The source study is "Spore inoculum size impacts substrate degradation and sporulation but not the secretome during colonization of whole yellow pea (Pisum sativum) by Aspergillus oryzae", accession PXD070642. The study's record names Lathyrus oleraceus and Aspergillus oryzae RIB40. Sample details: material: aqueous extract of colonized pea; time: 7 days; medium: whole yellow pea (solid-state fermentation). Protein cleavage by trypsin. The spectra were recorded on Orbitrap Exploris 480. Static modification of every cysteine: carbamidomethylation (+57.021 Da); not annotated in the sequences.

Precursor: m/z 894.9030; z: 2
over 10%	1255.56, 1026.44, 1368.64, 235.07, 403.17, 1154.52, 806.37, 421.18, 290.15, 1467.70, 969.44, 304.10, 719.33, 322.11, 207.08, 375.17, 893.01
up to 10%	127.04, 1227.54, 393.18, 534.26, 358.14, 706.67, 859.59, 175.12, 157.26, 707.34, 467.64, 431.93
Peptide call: M[+15.9949]SSVITQGYSSNIDDR
Estimated probability: 99%
Next best: n/a
PTMs: oxidation on M1
Elemental formula: C72H117N21O30S
Calculated mass: 1787.7996 Da
Share of listed intensity explained: 84%
Backbone bonds with an ion: 11 of 15
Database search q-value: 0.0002
From protein: Probable beta-glucosidase F (bglF, Q2UN12)
Protein's organism: Aspergillus oryzae
Observed mass: 1787.791 Da
Order not fixed by the main ion series: M1-S2, S11-D14
Fragment matches: y1 +R at 175.12; y2 +D at 290.15; y6 at 719.33; y7 +S at 806.37; y8 +Y at 969.44; y9 +G at 1026.44; y10 +Q at 1154.52; y11 +T at 1255.56; y12 +I at 1368.64; y13 +V at 1467.70; b2 +M[+15.9949]S at 235.07; b3 +S at 322.11; b4 +V at 421.18; b5 +I at 534.26; b3-H2O at 304.10; b4-H2O at 403.17; a2 at 207.08; a4 at 393.18